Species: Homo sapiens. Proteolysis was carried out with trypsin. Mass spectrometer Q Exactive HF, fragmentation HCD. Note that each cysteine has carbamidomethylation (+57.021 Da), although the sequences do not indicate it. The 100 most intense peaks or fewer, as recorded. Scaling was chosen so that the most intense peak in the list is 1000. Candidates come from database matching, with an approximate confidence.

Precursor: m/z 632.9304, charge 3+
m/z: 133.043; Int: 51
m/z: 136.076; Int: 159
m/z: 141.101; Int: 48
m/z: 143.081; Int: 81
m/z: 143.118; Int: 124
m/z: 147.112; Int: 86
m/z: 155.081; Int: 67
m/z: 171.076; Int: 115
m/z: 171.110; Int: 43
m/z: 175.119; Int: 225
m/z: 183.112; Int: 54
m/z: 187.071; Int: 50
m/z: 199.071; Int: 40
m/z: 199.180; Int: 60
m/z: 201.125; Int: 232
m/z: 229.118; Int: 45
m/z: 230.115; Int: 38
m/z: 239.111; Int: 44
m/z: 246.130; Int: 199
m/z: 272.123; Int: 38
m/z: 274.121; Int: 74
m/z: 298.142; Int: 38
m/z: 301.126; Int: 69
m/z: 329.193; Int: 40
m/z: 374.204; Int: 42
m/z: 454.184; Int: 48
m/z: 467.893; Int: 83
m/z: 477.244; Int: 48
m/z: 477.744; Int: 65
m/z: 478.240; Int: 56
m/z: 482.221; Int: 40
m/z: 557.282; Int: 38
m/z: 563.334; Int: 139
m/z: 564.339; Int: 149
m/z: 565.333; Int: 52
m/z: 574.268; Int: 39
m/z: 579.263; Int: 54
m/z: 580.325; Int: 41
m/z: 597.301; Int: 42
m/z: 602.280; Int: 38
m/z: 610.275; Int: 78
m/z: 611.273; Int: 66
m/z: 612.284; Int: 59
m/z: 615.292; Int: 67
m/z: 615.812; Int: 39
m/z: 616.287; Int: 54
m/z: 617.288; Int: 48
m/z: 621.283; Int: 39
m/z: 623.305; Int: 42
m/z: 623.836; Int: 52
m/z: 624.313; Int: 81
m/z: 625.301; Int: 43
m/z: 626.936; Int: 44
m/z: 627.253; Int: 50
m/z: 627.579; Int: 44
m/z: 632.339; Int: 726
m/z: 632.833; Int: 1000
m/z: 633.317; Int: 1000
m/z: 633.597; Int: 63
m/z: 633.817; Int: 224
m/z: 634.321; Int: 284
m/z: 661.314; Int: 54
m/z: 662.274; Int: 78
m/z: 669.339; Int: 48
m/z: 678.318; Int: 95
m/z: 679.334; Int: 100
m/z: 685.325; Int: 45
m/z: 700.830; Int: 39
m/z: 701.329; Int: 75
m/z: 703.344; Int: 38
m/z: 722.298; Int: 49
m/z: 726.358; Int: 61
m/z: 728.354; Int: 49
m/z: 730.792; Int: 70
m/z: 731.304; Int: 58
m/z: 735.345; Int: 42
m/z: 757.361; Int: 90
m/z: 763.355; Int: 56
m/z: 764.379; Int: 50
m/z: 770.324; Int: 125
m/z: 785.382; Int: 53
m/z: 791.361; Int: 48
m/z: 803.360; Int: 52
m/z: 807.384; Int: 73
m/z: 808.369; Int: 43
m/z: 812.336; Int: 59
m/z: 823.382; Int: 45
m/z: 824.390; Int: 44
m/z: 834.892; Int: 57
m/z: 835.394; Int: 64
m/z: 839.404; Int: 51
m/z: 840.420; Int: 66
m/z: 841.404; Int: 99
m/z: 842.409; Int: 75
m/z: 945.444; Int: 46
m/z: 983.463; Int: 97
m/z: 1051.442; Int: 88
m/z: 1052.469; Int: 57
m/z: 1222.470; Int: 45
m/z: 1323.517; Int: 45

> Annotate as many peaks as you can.
a1+ (133.043) | immonium Y (136.076) | y1+ (175.119) | a2+ (246.130) | b2+ (274.121) | y6++ (454.184) | y3+ (482.221) | y4+ (610.275) | parent-NH3+++ (627.253) | y10++ (662.274) | y11++ (730.792) | y12++ (812.336) | y9+ (1222.470) | y10+ (1323.517)

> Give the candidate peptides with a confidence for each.
CLYHTEGEHCQFCR
Match probability: 0.99